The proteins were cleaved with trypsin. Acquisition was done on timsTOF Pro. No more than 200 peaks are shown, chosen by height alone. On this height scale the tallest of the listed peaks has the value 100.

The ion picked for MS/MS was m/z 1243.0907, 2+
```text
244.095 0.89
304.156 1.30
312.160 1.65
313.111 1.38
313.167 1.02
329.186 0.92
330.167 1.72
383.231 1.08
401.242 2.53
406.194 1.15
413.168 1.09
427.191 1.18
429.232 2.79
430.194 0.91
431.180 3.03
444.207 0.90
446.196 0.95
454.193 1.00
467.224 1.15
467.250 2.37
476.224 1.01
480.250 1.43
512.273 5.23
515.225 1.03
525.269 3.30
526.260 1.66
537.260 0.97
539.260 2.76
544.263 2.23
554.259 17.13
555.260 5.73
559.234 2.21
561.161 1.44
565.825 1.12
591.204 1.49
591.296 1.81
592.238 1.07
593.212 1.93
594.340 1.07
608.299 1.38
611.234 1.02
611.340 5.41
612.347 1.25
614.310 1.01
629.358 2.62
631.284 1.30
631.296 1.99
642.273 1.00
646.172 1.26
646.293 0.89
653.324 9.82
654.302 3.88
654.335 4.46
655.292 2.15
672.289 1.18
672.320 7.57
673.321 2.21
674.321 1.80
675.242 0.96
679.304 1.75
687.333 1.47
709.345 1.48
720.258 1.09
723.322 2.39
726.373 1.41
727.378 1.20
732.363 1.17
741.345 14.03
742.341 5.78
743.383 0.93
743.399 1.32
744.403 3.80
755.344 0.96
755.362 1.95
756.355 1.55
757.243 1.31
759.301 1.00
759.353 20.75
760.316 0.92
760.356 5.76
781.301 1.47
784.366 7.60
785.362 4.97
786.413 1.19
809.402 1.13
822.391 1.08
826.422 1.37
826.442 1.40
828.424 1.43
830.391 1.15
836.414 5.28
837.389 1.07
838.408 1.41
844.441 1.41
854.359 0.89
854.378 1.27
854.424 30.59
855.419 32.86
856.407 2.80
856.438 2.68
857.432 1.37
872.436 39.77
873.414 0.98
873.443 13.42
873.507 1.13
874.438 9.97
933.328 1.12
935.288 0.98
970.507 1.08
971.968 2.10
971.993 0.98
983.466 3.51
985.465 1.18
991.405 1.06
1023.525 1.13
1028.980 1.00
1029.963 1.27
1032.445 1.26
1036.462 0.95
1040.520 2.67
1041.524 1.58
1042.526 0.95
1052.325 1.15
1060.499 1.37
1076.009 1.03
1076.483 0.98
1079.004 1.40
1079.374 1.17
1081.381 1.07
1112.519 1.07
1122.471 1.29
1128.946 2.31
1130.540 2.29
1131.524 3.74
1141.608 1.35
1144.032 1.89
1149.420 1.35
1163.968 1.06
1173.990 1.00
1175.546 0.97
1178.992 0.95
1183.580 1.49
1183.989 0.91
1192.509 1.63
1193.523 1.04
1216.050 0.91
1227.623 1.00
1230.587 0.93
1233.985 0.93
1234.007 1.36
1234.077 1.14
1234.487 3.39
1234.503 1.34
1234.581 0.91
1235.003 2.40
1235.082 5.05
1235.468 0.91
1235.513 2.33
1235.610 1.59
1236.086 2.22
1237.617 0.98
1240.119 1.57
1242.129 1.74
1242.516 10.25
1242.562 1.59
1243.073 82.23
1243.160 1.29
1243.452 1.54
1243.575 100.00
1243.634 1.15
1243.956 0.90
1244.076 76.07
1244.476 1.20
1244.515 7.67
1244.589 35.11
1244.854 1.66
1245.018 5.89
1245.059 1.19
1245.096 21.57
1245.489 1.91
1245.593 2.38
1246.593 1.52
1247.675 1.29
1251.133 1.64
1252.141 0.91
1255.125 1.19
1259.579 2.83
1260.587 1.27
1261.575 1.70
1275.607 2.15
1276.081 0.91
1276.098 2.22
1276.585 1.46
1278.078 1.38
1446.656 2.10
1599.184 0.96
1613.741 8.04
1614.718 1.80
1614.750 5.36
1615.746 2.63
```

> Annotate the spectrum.
b8 at 872.436, y7 at 855.419, b8-H2O at 854.424, b7 at 759.353, y4 at 554.259, b7-H2O at 741.345, b8 isotope at 873.443, y5 at 653.324, y13 at 1613.741, y6 at 784.366, b6 at 672.320, b7 isotope at 760.356, y4 isotope at 555.260, y13 isotope at 1614.750, y6 isotope at 785.362, b6-H2O at 654.302, y8 at 983.466, internal SEVD at 431.180, y10 at 1259.579, b4 at 429.232, b10 at 1040.520, y13 2nd isotope at 1615.746, a4 at 401.242, y11++ at 723.322, y9 at 1130.540, b5 at 544.263, b6 isotope at 673.321, b6-NH3 at 655.292, b6 2nd isotope at 674.321, b3 at 330.167, b5-H2O at 526.260, b3-H2O at 312.160, b10 isotope at 1041.524, a8 at 844.441, internal PAWEF at 631.284, y10 isotope at 1260.587, y3 at 467.224, precursor-H2O++ at 1234.077, y7-H2O at 837.389, y9-H2O at 1112.519, y17++ at 1028.980, b10 2nd isotope at 1042.526, internal VDQS at 430.194, precursor-H2O++ isotope at 1234.581, internal DQSI at 444.207, internal DQ at 244.095

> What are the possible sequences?
LSEVDQSIPAWEFQAMVSEYR
Chance of being right: 99%

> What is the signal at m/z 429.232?
m/z 429.232 is identified as b4, representing the first 4 residues (LSEV), charge 1+.

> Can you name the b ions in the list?
b3, b4, b5, b6, b7, b8 and b10.

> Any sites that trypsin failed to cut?
No.